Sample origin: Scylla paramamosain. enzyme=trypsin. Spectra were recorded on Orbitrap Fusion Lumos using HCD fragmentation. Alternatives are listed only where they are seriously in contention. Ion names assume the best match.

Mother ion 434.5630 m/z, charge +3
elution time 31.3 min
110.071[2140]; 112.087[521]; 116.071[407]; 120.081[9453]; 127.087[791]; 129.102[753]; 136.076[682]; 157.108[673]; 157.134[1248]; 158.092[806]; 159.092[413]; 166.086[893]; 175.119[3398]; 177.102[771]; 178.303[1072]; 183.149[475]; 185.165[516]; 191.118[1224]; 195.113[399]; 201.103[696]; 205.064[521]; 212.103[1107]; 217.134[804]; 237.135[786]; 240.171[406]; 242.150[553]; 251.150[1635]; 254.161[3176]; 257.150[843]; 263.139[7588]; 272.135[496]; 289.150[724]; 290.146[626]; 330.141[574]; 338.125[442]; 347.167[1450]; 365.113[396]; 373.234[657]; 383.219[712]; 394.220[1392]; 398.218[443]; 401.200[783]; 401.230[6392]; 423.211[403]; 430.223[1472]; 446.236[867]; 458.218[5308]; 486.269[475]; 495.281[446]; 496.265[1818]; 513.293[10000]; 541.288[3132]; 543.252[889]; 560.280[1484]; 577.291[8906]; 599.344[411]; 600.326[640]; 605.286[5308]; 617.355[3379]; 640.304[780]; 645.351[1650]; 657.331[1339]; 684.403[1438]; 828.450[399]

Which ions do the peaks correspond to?
175.119 = y1 +R; 290.146 = y2 +D; 347.167 = y3 +G; 446.236 = y4 +V; 560.280 = y5 +N; 657.331 = y6 +P; 254.161 = b2 +RP; 401.230 = b3 +F; 645.351 = b5 +PF; 157.108 = y1-H2O; 158.092 = y1-NH3; 272.135 = y2-H2O; 330.141 = y3-NH3; 543.252 = y5-NH3; 640.304 = y6-NH3; 237.135 = b2-NH3; 383.219 = b3-H2O; 373.234 = a3; 617.355 = a5; 112.087 = R-NH3 immonium; 120.081 = F immonium

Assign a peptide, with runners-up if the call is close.
RPFPFPNVGDR
Probability: 99%

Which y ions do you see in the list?
y1, y2, y3, y4, y5 and y6.

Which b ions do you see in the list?
b2, b3 and b5.